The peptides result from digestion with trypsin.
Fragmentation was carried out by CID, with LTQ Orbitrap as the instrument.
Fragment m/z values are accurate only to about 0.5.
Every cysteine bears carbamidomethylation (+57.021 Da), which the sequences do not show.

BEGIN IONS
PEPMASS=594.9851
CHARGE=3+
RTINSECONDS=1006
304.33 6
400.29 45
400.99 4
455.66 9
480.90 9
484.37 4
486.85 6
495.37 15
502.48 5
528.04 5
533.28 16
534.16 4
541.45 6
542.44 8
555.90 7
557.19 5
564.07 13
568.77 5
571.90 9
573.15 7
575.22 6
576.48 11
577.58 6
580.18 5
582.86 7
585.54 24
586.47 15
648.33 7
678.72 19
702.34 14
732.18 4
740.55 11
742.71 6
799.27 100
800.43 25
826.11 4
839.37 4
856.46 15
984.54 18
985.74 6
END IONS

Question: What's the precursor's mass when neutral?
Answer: The value is 1781.933 Da, the product of (m/z − 1.00728) and 3.

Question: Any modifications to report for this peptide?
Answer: No, none to report.

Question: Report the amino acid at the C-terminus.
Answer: Arginine, symbol R.

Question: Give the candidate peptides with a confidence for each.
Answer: SVLKGENQKPPATEER, probability 0.99

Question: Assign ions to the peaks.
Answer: 400.29 y7^2 or a4, 495.37 y13^3, 533.28 y14^3 or b10-NH3^2, 541.45 b10^2, 576.48 y10-H2O^2, 585.54 y10^2, 678.72 y12^2, 702.34 y6, 740.55 b14^2, 799.27 y7 or y14^2, 856.46 b8, 984.54 b9